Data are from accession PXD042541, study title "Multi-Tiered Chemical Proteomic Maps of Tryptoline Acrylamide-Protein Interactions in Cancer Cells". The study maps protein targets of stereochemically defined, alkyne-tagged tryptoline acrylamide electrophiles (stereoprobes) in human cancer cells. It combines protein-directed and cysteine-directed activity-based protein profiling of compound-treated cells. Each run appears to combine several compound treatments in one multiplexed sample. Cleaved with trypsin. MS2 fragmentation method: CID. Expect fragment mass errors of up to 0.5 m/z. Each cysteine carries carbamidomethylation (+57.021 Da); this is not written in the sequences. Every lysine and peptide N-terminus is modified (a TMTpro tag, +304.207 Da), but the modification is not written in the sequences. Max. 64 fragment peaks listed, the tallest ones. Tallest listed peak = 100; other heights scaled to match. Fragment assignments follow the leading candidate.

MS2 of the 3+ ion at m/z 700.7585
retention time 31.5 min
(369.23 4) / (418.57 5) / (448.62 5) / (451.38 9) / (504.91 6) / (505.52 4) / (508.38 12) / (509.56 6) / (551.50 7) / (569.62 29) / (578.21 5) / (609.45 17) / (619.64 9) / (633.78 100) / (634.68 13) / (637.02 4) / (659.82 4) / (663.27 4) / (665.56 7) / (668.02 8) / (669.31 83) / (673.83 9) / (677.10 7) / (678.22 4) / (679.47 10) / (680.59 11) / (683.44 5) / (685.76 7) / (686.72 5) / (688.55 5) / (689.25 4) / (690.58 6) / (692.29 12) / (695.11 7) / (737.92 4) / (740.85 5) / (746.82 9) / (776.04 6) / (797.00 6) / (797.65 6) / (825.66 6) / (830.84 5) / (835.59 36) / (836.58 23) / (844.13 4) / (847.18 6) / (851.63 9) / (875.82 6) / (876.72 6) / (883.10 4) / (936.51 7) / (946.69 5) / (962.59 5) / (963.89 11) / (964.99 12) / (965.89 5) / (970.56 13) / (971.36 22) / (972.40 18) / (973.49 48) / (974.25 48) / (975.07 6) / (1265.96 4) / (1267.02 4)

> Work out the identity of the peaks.
451.38  y1
508.38  y2
609.45  y3
835.59  y5
504.91  b4 2+
569.62  b5 2+
1265.96  b6
633.78  b6 2+
746.82  b8 2+
797.00  b9 2+
825.66  b10 2+
509.56  y2 isotope
836.58  y5 isotope
1267.02  b6 isotope

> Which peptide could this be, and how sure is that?
1) KSALEQPETGK [99%]